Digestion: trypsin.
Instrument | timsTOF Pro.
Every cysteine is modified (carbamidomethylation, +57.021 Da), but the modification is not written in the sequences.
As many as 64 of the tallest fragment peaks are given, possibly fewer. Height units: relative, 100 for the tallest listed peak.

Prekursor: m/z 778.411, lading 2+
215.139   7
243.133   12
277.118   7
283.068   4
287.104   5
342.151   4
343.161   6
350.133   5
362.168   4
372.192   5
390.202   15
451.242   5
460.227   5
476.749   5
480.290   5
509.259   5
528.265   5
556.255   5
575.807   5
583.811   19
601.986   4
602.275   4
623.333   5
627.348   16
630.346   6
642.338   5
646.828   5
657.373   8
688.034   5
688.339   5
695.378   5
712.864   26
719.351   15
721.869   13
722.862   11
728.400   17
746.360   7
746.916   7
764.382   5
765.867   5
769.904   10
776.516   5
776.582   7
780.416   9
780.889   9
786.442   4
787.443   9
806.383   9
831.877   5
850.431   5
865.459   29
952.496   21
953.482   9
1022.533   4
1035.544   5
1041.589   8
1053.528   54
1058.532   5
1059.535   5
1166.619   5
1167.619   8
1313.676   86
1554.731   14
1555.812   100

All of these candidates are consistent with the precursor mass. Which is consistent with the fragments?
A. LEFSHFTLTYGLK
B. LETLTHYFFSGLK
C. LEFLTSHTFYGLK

(C)
Totals of matched b and y ions: 7 for A, 4 for B and 13 for C.

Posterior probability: 99%
Peak labels: 215.139: a2, 243.133: b2, 277.118: int EF, 372.192: b3-H2O, 390.202: b3, 476.749: y8^2, 480.290: y4, 583.811: y10^2, 627.348: y5, 712.864: y12-H2O^2, 721.869: y12^2, 728.400: y6, 769.904: precursor-NH3^2, 865.459: y7, 952.496: y8, 1035.544: y9-H2O, 1053.528: y9, 1058.532: b9-H2O, 1059.535: b9-H2O 13C, 1166.619: y10, 1313.676: y11, 1555.812: precursor